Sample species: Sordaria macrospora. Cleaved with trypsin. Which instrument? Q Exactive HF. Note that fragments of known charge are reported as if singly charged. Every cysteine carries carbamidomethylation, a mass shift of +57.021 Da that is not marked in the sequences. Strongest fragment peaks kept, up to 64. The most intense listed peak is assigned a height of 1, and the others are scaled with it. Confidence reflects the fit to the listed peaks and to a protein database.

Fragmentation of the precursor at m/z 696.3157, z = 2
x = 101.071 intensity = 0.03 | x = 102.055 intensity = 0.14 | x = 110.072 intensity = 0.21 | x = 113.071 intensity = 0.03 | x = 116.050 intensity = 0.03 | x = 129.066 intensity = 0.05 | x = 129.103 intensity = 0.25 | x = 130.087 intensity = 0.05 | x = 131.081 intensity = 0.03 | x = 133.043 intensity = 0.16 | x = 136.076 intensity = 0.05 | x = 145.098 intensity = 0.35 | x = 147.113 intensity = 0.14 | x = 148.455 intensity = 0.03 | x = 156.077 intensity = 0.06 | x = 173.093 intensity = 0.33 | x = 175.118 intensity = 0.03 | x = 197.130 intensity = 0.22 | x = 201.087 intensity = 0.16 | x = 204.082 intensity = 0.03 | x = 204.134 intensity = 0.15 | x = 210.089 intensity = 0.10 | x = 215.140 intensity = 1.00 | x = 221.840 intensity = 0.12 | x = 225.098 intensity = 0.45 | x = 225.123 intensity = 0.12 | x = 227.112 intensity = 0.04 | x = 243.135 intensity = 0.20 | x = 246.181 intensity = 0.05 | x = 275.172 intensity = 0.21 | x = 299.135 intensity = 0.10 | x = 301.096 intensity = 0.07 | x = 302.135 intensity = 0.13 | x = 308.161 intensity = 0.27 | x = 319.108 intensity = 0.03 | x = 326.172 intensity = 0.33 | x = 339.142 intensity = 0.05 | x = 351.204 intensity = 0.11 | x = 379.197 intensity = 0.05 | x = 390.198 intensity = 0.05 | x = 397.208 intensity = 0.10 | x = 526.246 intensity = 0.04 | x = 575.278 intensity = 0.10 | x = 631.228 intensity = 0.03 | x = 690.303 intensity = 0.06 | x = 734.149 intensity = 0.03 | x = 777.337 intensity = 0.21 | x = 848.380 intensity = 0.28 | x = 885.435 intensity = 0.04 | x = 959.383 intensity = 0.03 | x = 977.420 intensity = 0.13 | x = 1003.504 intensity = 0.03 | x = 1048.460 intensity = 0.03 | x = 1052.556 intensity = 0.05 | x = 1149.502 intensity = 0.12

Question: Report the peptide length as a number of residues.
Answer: 14 residues long.

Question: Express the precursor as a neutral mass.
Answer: 1390.617 Da; that is (m/z − 1.00728) times 2.

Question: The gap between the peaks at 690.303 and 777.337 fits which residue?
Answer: The observed gap, 87.034, agrees with the residue mass of serine (S), 87.032.

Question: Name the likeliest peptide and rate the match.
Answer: EITAEASDNADAGK 99%

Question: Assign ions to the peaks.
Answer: 101.07 -> internal AG-CO | 102.06 -> a1 | 129.07 -> internal AG | 129.10 -> y1-H2O | 130.09 -> y1-NH3 | 145.10 -> internal TA-CO | 147.11 -> y1 | 173.09 -> internal TA | 201.09 -> internal AE | 204.13 -> y2 | 215.14 -> a2 | 225.12 -> b2-H2O | 243.14 -> b2 | 275.17 -> y3 | 302.14 -> internal TAE | 326.17 -> b3-H2O | 390.20 -> y4 | 397.21 -> b4-H2O | 526.25 -> b5-H2O | 575.28 -> y6 | 690.30 -> y7 | 777.34 -> y8 | 848.38 -> y9 | 977.42 -> y10 | 1048.46 -> y11 | 1149.50 -> y12

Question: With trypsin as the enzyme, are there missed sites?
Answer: Zero.

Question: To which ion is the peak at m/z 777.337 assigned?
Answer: m/z 777.337 represents y8, namely the last 8 residues (SDNADAGK), charge 1+.

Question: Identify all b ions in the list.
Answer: b2.